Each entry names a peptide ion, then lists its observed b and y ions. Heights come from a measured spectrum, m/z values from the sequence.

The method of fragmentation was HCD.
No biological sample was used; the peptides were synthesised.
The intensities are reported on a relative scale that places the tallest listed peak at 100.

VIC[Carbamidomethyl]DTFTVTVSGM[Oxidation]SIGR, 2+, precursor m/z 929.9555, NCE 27
175.119 9 y1
213.160 10 b2
232.140 13 y2
373.190 12 b3
432.257 7 y4
488.217 8 b4
579.292 3 y5
589.265 12 b5
636.313 25 y6
723.345 61 y7
736.333 8 b6
822.414 24 y8
823.879 6 y15²⁺
837.381 8 b7
923.461 100 y9
936.450 5 b8
1022.530 39 y10
1123.578 59 y11
1270.646 27 y12
1371.694 13 y13
1486.721 13 y14
1646.751 11 y15

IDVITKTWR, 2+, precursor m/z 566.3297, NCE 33
175.119 8 y1
229.118 37 b2
295.674 1 y4²⁺
328.187 32 b3
346.198 7 y5²⁺
361.198 4 y2
402.740 18 y6²⁺
441.271 1 b4
452.274 33 y7²⁺
462.246 17 y3
509.788 33 y8²⁺
542.318 1 b5
590.341 23 y4
691.389 100 y5
771.461 1 b7
804.473 58 y6
903.541 24 y7
1018.568 28 y8

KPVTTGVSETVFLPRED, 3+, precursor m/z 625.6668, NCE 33
134.045 14 y1
226.155 7 b2
258.624 7 y4²⁺
325.223 4 b3
500.769 2 b10²⁺
516.241 77 y4
527.319 10 b5
584.340 9 b6
629.325 32 y5
683.409 22 b7
770.441 8 b8
776.394 100 y6
875.462 14 y7
899.483 12 b9
976.510 7 y8
1000.531 14 b10
1099.599 9 b11
1246.668 4 b12

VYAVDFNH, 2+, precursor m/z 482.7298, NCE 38
156.077 100 y1
263.139 42 b2
270.120 47 y2
334.176 7 b3
417.188 21 y3
532.215 32 y4
631.283 13 y5
702.321 21 y6

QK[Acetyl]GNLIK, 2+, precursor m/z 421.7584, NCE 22
147.113 65 y1
260.197 26 y2
299.171 12 b2
357.729 4 y6²⁺
373.281 13 y3
470.236 2 b4
487.324 9 y4
544.345 100 y5
583.320 14 b5
696.404 8 b6
714.451 9 y6

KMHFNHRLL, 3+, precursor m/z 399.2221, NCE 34
132.102 33 y1
199.104 4 b3²⁺
245.186 8 y2
260.143 6 b2
269.677 23 y4²⁺
326.698 8 y5²⁺
397.202 15 b3
400.232 15 y6²⁺
401.287 42 y3
468.762 100 y7²⁺
534.282 50 y8²⁺
538.346 60 y4
652.389 63 y5
799.457 87 y6
936.516 6 y7

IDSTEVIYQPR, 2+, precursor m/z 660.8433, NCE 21
175.119 1 y1
229.118 29 b2
272.172 54 y2
316.150 12 b3
400.230 41 y3
417.198 13 b4
452.748 2 y7²⁺
503.272 2 y8²⁺
546.241 25 b5
546.788 11 y9²⁺
563.294 91 y4
604.301 2 y10²⁺
645.309 46 b6
676.378 100 y5
758.393 23 b7
775.446 72 y6
904.489 33 y7
921.456 11 b8
1005.536 13 y8
1049.515 14 b9
1092.568 30 y9
1207.595 12 y10

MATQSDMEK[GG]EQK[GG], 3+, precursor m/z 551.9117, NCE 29
203.085 58 b2
261.156 100 y1
304.133 15 b3
380.701 4 y4²⁺
389.214 26 y2
445.222 3 y5²⁺
510.743 9 y6²⁺
518.257 18 y3
611.772 6 y8²⁺
634.250 31 b6
675.801 9 y9²⁺
726.325 28 y10²⁺
760.395 52 y4
761.844 24 y11²⁺
765.291 6 b7
889.437 27 y5
894.333 9 b8
1020.478 15 y6
1135.505 14 y7
1222.537 27 y8

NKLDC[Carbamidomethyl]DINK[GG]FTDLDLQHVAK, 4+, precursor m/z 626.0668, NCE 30
147.113 35 y1
218.150 42 y2
227.642 7 y4²⁺
243.145 40 b2
291.672 3 y5²⁺
317.218 22 y3
348.214 35 y6²⁺
356.229 29 b3
373.661 16 b6²⁺
405.727 15 y7²⁺
454.277 55 y4
462.269 42 y8²⁺
471.256 29 b4
487.224 6 b8²⁺
510.275 16 y12³⁺
519.783 23 y9²⁺
548.290 20 y13³⁺
570.306 55 y10²⁺
582.336 55 y5
585.984 16 y14³⁺
608.293 29 b9²⁺
631.287 12 b5
643.841 79 y11²⁺
677.670 7 y16³⁺
681.827 8 b10²⁺
683.330 5 b16³⁺
695.420 56 y6
716.013 14 y17³⁺
729.016 4 b17³⁺
732.351 9 b11²⁺
746.314 100 b6
753.707 17 y18³⁺
764.910 41 y12²⁺
789.865 29 b12²⁺
796.406 7 y19³⁺
810.447 82 y7
821.931 43 y13²⁺
846.406 51 b13²⁺
859.398 33 b7
878.473 7 y14²⁺
903.920 18 b14²⁺
923.531 25 y8
935.987 8 y15²⁺
973.441 29 b8
1016.002 6 y16²⁺
1024.491 5 b16²⁺
1038.558 29 y9
1073.515 6 y17²⁺
1139.605 26 y10
1286.674 15 y11

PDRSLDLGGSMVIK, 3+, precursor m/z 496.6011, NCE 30
147.113 24 y1
213.087 2 b2
228.614 3 b4²⁺
260.197 15 y2
285.156 5 b5²⁺
289.173 2 y5²⁺
342.669 100 b6²⁺
359.265 8 y3
369.188 2 b3
399.211 8 b7²⁺
402.736 2 y8²⁺
427.722 4 b8²⁺
456.220 5 b4
490.306 7 y4
499.749 7 b10²⁺
565.269 3 b11²⁺
569.304 11 b5
577.338 10 y5
634.359 24 y6
638.358 5 y12²⁺
684.331 93 b6
691.381 90 y7
695.872 18 y13²⁺
797.415 8 b7
804.465 12 y8
854.437 3 b8
911.458 2 b9
919.492 5 y9
998.490 5 b10
1129.531 6 b11
1228.599 2 b12

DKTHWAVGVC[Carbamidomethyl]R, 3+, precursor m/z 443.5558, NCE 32
175.119 13 y1
217.613 1 y3²⁺
241.622 2 b4²⁺
244.129 2 b2
246.123 1 y4²⁺
295.658 2 y5²⁺
334.661 14 b5²⁺
335.150 17 y2
370.180 14 b6²⁺
419.714 2 b7²⁺
434.218 9 y3
482.236 32 b4
491.239 100 y4
492.745 4 y8²⁺
543.269 5 y9²⁺
590.308 55 y5
607.317 2 y10²⁺
661.345 40 y6
668.315 2 b5
739.352 8 b6
847.424 17 y7
895.442 1 b8

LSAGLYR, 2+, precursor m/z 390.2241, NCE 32
175.119 21 y1
201.123 14 b2
329.182 3 b4
338.182 7 y2
451.266 6 y3
508.288 36 y4
579.325 77 y5
666.357 100 y6

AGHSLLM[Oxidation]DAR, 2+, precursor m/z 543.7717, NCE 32
175.119 9 y1
246.156 100 y2
266.125 45 b3
353.157 20 b4
361.183 4 y3
466.241 13 b5
479.742 39 y8²⁺
508.218 9 y4
579.325 9 b6
621.302 20 y5
726.360 2 b7
734.387 20 y6
821.419 50 y7
841.387 8 b8

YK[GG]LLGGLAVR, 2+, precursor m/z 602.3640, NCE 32
175.119 5 y1
274.187 2 y2
345.224 3 y3
406.208 12 b2
458.309 2 y4
515.330 6 y5
519.293 12 b3
520.832 10 y9²⁺
572.352 45 y6
632.377 5 b4
685.436 56 y7
798.520 100 y8
859.504 1 b7
1040.657 4 y9